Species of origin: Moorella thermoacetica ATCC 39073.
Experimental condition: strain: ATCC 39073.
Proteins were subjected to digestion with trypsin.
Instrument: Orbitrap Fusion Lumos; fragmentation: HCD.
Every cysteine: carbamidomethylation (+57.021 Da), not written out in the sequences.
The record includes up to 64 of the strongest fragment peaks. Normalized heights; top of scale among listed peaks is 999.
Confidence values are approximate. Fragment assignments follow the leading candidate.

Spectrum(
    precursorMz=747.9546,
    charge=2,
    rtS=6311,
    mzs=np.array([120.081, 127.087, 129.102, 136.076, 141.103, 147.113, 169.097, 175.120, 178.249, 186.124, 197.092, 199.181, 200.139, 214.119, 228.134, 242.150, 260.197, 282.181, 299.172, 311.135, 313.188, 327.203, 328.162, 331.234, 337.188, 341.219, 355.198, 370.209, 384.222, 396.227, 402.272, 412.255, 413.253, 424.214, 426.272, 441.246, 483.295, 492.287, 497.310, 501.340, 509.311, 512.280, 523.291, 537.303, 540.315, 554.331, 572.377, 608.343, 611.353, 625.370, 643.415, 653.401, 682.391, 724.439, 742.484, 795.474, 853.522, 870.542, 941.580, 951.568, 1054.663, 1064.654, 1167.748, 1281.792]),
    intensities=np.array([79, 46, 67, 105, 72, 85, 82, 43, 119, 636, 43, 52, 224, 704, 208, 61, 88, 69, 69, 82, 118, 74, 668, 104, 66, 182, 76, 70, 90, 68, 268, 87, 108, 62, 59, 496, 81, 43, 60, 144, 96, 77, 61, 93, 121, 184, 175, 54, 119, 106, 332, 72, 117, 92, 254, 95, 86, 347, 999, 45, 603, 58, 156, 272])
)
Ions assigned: y1-H2O at 129.102 | y1 at 147.113 | a2 at 186.124 | b2-NH3 at 197.092 | internal NL-CO at 200.139 | b2 at 214.119 | internal NL at 228.134 | internal VAA at 242.150 | y2 at 260.197 | internal AQV at 299.172 | b3-NH3 at 311.135 | internal LAQ at 313.188 | internal VNL at 327.203 | b3 at 328.162 | y3 at 331.234 | internal NLL at 341.219 | internal AQVA at 370.209 | y4 at 402.272 | internal NLLA at 412.255 | a4 at 413.253 | internal LLAQ at 426.272 | b4 at 441.246 | y5 at 501.340 | b5-NH3 at 537.303 | b5 at 554.331 | y6 at 572.377 | b6-NH3 at 608.343 | b6 at 625.370 | y7 at 643.415 | y8 at 742.484 | y9-NH3 at 853.522 | y9 at 870.542 | y10 at 941.580 | y11 at 1054.663 | y12 at 1167.748 | y13 at 1281.792
Leading candidate: NVNLLAQVAAVAALK
Chance of being right: 0.99
Molecular formula: C67H119N19O19 | Theoretical neutral mass: 1493.8930 Da | Precursor mass error: +1.1 ppm | Explained intensity: 79% | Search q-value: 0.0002 | Order taken from the database: N1-V2